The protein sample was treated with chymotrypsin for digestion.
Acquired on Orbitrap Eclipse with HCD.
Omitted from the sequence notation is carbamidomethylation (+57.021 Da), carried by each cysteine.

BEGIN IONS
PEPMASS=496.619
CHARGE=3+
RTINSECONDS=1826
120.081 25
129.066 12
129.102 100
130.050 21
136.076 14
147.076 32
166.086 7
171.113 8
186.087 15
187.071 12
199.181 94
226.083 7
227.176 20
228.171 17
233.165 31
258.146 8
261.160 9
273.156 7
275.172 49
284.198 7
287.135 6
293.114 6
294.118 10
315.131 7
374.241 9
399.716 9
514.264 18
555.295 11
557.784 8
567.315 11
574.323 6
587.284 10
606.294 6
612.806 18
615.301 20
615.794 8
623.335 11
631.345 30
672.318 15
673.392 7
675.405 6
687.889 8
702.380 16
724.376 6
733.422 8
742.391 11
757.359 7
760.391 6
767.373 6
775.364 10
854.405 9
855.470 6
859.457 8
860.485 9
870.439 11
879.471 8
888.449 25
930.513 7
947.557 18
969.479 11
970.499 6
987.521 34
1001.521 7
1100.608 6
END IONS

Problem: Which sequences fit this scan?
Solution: LLGAGESGKSTIVKQ 99%

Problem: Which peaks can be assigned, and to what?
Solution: {"147.076": "y1 +Q", "275.172": "y2 +K", "374.241": "y3 +V", "675.405": "y6 +STI", "947.557": "y9 +SGK", "567.315": "y11²⁺ +GE", "631.345": "y13²⁺ +GA", "687.889": "y14²⁺ +L", "227.176": "b2 +LL", "284.198": "b3 +G", "1001.521": "b11", "129.066": "y1-H2O", "130.050": "y1-NH3", "258.146": "y2-NH3", "199.181": "a2", "186.087": "int. GAG", "273.156": "int. SGK", "315.131": "int. GAGE"}

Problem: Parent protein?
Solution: Guanine nucleotide-binding protein G(s) subunit alpha isoforms short (GNAS, P63092), residues 45 to 59; it is shared, with other genes numbering 8.

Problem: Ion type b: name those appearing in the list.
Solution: b2, b3 and b11.

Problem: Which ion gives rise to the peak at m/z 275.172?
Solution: m/z 275.172 is y2: the last 2 residues (KQ), charge 1+.

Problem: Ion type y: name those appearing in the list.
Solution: y1, y2, y3, y6, y9, y11, y13 and y14.